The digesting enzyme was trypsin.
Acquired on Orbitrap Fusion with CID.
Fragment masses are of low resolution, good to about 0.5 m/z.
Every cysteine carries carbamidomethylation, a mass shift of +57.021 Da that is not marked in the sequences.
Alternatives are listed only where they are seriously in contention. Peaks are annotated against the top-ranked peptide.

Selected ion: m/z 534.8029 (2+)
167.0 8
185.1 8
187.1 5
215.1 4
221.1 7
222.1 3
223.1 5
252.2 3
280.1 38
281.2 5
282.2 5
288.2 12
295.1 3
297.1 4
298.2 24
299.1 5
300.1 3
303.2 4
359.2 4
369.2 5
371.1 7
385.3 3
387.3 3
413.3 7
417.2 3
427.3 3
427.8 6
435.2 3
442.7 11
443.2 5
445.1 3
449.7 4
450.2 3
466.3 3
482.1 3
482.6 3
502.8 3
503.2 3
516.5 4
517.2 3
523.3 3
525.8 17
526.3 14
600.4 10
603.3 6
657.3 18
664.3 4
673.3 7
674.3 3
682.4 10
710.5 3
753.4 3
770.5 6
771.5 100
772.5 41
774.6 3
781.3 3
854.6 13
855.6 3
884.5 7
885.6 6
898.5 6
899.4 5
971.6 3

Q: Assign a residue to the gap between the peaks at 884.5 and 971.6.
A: Observed 87.1, residue mass 87.0, matched to serine (S).

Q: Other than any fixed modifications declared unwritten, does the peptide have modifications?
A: Nope.

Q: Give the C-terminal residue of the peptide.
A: Arginine, symbol R.

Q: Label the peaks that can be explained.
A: 167.0 = b2-H2O, 185.1 = b2, 280.1 = b3-H2O, 288.2 = y2, 298.2 = b3, 417.2 = y3, 442.7 = y8^2, 466.3 = b5, 525.8 = parent-H2O^2, 603.3 = y5, 657.3 = y6-NH3, 771.5 = y7, 772.5 = y7 13C, 781.3 = b8, 884.5 = y8, 971.6 = y9

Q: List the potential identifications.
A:
1. PSLPASVELR	0.98